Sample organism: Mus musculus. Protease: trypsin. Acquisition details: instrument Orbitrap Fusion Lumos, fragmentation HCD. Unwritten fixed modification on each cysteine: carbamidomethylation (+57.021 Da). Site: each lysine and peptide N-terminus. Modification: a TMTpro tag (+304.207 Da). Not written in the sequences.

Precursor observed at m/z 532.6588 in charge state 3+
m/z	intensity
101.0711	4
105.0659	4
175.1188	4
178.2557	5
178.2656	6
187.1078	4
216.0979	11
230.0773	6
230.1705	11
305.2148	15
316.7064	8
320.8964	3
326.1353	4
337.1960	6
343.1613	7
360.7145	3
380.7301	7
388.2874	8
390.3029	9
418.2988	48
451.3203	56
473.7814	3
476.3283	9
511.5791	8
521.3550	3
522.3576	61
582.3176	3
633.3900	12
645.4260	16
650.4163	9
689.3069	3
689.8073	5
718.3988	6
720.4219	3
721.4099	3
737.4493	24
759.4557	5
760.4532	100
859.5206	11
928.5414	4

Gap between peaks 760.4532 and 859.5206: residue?
The observed gap, 99.0674, agrees with the residue mass of valine (V), 99.0684.

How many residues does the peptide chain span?
9 residues long.

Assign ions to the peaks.
101.0711: imm. Q
187.1078: internal-VS
216.0979: internal-SQ
230.0773: internal-ND
305.2148: cleaved tag
343.1613: internal-LND
360.7145: y4-17^2+
390.3029: a1
418.2988: b1
451.3203: y1
522.3576: y2
633.3900: y3-17
645.4260: b3
650.4163: y3
720.4219: y4-17
737.4493: y4
760.4532: b4
859.5206: b5
928.5414: b6-18

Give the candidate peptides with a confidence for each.
ILNDVSQAK [0.99]

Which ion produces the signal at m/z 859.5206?
m/z 859.5206 is assigned as b5, that is, the first 5 residues (ILNDV), charge 1+.

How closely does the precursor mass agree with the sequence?
The m/z should be 532.6586 in theory, so the error is +0.4 ppm.